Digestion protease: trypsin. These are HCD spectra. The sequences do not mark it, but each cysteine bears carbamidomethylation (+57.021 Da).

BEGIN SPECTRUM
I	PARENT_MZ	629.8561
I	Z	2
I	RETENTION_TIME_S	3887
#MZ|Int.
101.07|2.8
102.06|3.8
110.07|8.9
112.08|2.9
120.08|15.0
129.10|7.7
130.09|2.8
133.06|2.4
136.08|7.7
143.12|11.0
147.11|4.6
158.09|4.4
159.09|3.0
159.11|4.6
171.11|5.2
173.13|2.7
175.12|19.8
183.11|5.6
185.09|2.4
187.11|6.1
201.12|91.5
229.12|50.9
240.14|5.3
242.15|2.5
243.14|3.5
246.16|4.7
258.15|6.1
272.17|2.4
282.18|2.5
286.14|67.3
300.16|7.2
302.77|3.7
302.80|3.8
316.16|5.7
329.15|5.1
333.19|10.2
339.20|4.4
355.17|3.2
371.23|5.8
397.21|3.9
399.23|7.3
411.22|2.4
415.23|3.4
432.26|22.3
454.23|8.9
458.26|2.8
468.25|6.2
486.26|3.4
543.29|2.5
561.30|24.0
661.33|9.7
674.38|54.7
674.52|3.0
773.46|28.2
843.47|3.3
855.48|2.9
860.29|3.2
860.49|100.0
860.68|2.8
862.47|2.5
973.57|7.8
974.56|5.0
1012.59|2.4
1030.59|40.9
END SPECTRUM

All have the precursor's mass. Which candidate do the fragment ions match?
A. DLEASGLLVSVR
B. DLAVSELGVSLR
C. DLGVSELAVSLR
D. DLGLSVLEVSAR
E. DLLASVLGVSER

DLGLSVLEVSAR, labeled D. Compare the matched b and y ions: 3 for A, 8 for B, 5 for C, 14 for D and 3 for E.

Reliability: high
Fragment annotation: y8 (860.49) | a2 (201.12) | b3 (286.14) | y6 (674.38) | b2 (229.12) | y10 (1030.59) | y7 (773.46) | y5 (561.30) | y4 (432.26) | y1 (175.12) | LG-CO internal (143.12) | y3 (333.19) | y9 (973.57) | b4 (399.23) | b5-H2O (468.25) | a3 (258.15) | SV internal (187.11) | a4 (371.23) | y3-NH3 (316.16) | LG internal (171.11) | y2 (246.16) | SV-CO internal (159.11) | y1-NH3 (158.09) | Imm-E (102.06) | LE internal (243.14) | y4-NH3 (415.23) | b5 (486.26) | a5 (458.26) | y5-H2O (543.29) | y10-H2O (1012.59)